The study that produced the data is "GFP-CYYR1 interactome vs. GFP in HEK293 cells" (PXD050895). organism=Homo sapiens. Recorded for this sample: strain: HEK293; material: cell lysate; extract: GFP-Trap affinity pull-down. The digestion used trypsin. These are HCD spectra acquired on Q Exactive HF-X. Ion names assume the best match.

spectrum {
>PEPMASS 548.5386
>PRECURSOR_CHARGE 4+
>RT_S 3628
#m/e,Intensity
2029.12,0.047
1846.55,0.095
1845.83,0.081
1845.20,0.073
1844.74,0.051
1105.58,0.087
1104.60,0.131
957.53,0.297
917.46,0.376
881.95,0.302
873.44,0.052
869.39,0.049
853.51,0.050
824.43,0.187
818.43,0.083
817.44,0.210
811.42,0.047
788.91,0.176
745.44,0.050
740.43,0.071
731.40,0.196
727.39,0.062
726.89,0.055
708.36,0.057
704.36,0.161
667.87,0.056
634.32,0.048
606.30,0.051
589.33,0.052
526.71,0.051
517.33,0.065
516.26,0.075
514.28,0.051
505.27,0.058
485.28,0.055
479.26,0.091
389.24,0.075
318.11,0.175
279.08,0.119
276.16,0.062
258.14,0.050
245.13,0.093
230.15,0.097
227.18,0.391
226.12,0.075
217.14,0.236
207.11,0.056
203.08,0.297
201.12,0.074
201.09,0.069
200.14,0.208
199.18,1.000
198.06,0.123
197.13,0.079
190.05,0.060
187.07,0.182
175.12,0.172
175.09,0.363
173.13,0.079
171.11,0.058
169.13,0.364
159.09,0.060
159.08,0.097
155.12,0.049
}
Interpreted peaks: 276.16 y2; 389.24 y3; 517.33 y4; 745.44 y6; 957.53 y8; 479.26 y8^2; 1104.60 y9; 731.40 y13^2; 788.91 y14^2; 824.43 y15^2; 881.95 y16^2; 917.46 y17^2; 227.18 b2; 258.14 y2-18; 873.44 y16-17^2; 199.18 a2; 159.08 int(AD-28); 175.09 int(MA-28); 187.07 int(AD); 203.08 int(MA); 217.14 int(LM-28); 230.15 int(TK); 245.13 int(LM); 318.11 int(MAD)
Call: ILMADADGATKFPDVEKLEK (99%)
Molecular formula: C97H159N23O32S | Calculated monoisotopic mass: 2190.1242 Da | Precursor mass error: +0.5 ppm | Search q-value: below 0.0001 | Protein: Dolichyl-phosphate beta-glucosyltransferase (ALG5, Q9Y673) | Residues: 159-178 | Stretches of unproven order: G8-K11, P13-D14, V15-E16, E19-K20